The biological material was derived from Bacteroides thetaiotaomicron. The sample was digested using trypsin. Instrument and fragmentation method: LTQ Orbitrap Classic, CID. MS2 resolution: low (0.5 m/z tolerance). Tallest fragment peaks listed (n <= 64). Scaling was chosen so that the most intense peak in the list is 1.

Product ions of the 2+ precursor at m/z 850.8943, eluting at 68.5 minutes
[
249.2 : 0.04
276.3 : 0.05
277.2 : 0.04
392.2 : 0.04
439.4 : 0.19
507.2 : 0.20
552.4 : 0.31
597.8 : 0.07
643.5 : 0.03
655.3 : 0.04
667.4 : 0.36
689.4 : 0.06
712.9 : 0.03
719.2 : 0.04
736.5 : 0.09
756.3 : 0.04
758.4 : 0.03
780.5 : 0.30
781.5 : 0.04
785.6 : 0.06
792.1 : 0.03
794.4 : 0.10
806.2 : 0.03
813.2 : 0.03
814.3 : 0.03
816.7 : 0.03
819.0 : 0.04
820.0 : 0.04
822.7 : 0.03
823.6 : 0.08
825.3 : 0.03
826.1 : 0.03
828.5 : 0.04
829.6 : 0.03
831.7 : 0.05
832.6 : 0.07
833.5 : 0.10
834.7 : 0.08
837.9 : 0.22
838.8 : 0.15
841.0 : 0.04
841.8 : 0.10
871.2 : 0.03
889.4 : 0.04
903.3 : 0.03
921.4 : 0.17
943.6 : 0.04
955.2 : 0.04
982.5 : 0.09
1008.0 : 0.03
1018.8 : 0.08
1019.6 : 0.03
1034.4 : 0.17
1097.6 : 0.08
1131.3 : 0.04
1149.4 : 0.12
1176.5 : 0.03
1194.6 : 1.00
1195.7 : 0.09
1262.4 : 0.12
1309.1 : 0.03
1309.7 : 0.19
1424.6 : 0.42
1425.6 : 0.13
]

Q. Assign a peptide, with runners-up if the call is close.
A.
1. IYDDPDMALDLYTR (0.99)

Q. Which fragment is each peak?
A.
  276.3 y2
  439.4 y3
  552.4 y4
  667.4 y5
  780.5 y6
  982.5 y8
  1097.6 y9
  1194.6 y10
  597.8 y10^2+
  1309.7 y11
  655.3 y11^2+
  1424.6 y12
  712.9 y12^2+
  794.4 y13^2+
  392.2 b3
  507.2 b4
  719.2 b6
  921.4 b8
  1034.4 b9
  1149.4 b10
  1262.4 b11
  833.5 y7-H2O
  1176.5 y10-H2O
  903.3 b8-H2O
  249.2 a2
  841.8 prec-H2O^2+
  781.5 y6 isotope
  1195.7 y10 isotope

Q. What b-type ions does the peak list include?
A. b3, b4, b6, b8, b9, b10 and b11.